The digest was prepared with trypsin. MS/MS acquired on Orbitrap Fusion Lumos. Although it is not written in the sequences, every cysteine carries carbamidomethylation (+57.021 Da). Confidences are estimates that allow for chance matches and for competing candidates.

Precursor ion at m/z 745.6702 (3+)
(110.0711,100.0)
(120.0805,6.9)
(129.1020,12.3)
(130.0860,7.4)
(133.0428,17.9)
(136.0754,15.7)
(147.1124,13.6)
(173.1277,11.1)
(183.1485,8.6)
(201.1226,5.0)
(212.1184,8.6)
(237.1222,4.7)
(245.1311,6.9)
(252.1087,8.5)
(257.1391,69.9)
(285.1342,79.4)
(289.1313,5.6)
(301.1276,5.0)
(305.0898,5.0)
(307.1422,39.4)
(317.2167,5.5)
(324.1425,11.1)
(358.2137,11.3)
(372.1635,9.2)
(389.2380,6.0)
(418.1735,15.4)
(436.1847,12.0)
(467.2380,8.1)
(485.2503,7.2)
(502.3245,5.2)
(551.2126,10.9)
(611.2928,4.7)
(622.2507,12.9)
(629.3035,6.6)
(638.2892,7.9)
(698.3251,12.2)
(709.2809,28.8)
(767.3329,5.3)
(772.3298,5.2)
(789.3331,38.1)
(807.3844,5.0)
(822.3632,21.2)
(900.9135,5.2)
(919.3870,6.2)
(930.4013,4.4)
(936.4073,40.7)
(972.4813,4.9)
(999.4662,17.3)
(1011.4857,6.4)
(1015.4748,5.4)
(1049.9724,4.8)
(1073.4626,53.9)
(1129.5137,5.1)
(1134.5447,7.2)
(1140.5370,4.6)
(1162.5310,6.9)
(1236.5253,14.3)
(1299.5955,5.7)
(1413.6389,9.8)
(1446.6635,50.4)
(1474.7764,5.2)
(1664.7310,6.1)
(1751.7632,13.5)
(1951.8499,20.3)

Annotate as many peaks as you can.
147.1124	y1+ +K
307.1422	y2+ +C
436.1847	y3+ +E
551.2126	y4+ +D
622.2507	y5+ +A
709.2809	y6+ +S
822.3632	y7+ +L
936.4073	y8+ +N
1073.4626	y9+ +H
1236.5253	y10+ +Y
1446.6635	y12+ +PL
285.1342	b2+ +HF
372.1635	b3+ +S
485.2503	b4+ +I
629.3035	b6+ +SG
789.3331	b7+ +C
999.4662	b9+ +PL
1162.5310	b10+ +Y
1299.5955	b11+ +H
1413.6389	b12+ +N
807.3844	b14++ +LS
129.1020	y1-H2O+
130.0860	y1-NH3+
289.1313	y2-H2O+
418.1735	y3-H2O+
919.3870	y8-NH3+
467.2380	b4-H2O+
611.2928	b6-H2O+
257.1391	a2+
1134.5447	a10+
173.1277	int(SI-CO)
201.1226	int(SI)
252.1087	int(HN)
301.1276	int(YH)
305.0898	int(SGC)
110.0711	immonium H
120.0805	immonium F
133.0428	immonium C(cam)
136.0754	immonium Y

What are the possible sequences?
HFSISGCPLYHNLSADECK
Est. probability: 99%
Other possibilities: -

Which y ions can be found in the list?
y1, y2, y3, y4, y5, y6, y7, y8, y9, y10 and y12.